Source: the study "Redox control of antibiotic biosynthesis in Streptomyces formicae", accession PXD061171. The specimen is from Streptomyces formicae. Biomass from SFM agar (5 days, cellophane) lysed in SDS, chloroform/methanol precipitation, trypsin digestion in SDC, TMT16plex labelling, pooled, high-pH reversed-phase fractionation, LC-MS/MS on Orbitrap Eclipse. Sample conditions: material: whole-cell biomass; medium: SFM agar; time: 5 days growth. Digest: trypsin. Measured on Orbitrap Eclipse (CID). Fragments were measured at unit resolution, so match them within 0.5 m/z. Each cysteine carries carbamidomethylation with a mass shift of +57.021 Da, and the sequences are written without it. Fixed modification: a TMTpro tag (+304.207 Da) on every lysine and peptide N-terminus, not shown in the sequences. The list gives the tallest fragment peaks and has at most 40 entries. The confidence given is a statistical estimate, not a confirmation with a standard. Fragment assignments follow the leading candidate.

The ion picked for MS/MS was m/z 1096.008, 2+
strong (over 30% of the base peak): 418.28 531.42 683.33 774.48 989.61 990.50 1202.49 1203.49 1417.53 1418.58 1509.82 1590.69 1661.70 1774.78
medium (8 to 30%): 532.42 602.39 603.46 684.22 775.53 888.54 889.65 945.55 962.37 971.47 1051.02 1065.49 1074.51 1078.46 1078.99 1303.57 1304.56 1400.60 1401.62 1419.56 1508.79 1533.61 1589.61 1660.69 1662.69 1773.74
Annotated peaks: 418.28: b1, 531.42: b2, 532.42: b2 M+1, 602.39: b3, 683.33: y5, 684.22: y5 M+1, 774.48: b5, 775.53: b5 M+1, 888.54: b6, 889.65: b6 M+1, 971.47: b7-H2O, 989.61: b7, 1202.49: y10, 1303.57: y11, 1400.60: y12-NH3, 1417.53: y12, 1508.79: b12, 1589.61: y14, 1660.69: y15, 1773.74: y16
Call: LLAGDNTPGSYDCTSCR - 90%
Mods: only the fixed ones | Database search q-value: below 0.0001 | From protein: Uncharacterized protein (KY5_1653, A0A291Q4L1) | Location: 23-39